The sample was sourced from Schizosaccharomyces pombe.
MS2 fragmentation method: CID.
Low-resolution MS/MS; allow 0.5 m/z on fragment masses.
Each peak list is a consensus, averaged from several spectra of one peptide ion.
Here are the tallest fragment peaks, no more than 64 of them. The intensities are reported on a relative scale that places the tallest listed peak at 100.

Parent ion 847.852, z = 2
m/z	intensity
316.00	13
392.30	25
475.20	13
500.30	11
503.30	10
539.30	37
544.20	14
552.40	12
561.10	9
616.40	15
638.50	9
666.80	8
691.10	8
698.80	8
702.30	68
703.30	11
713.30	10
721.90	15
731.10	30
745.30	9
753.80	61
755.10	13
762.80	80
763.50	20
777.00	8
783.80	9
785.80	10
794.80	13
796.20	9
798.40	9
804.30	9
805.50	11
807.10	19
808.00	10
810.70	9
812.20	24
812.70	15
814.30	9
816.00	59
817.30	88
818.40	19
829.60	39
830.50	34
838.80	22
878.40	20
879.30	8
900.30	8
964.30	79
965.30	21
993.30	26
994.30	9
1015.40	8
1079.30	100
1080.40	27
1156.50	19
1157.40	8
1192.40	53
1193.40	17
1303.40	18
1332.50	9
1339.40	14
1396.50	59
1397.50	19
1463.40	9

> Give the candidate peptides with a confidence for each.
AVQGM(+15.99)LDFDYM(+15.99)C(+57.02)GR - 99%

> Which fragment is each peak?
392.30,y3+
475.20,a5+
503.30,b5+
539.30,y4+
616.40,b6+
698.80,y11++
702.30,y5+
703.30,y5+ M+1
713.30,b7-H2O+
762.80,y12++
817.30,y6+
818.40,y6+ M+1
838.80,parent-H2O++
878.40,b8+
879.30,b8+ M+1
964.30,y7+
965.30,y7+ M+1
993.30,b9+
994.30,b9+ M+1
1079.30,y8+
1080.40,y8+ M+1
1156.50,b10+
1157.40,b10+ M+1
1192.40,y9+
1193.40,y9+ M+1
1303.40,b11+
1339.40,y10+
1396.50,y11+
1397.50,y11+ M+1
1463.40,b12+